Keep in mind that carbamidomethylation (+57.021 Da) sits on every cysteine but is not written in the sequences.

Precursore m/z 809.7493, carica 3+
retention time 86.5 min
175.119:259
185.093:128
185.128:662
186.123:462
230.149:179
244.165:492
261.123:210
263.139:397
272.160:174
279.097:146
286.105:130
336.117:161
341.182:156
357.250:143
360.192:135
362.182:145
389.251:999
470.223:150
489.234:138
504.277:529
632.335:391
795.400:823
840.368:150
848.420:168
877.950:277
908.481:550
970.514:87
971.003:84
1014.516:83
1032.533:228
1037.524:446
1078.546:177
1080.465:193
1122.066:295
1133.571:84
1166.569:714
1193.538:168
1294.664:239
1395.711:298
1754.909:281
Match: ALSSEGKPYVTKEELYQN(+0.98)LTR (0.98)
PTMs: deamidation on N18 | Elemental formula: C107H171N27O37 | Backbone bonds with an ion: 14 of 20 | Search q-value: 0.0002 | Source protein: Spectrin alpha chain, non-erythrocytic 1 (Sptan1, P16546) | Residues: 2415-2435 | Taxon: Mus musculus | Neutral mass: 2426.226 Da | Order not shown by the fragments: A1-L2, S4-E5, G6-K7, P8-V10, L19-T20
Assignments: y1 at 175.119, b2 at 185.128, y3-H2O++ at 186.123, int(TK) at 230.149, a3 at 244.165, int(PY) at 261.123, int(YV) at 263.139, b3 at 272.160, b4-H2O at 341.182, int(PYV) at 360.192, y3 at 389.251, b5-H2O at 470.223, y4 at 504.277, y5 at 632.335, y6 at 795.400, y14++ at 877.950, y7 at 908.481, y16++ at 970.514, b10-H2O at 1014.516, b10 at 1032.533, y8 at 1037.524, y18++ at 1078.546, y19++ at 1122.066, y9 at 1166.569, y10 at 1294.664, y11 at 1395.711, y14 at 1754.909

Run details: The sample was prepared from Mus musculus. Conditions of this sample: material: whole brain lysate immunoprecipitate; treatment: control IgG IP; extract: gel plug in-gel tryptic digest. The peptides result from digestion with trypsin. The spectra were recorded on Q Exactive Plus.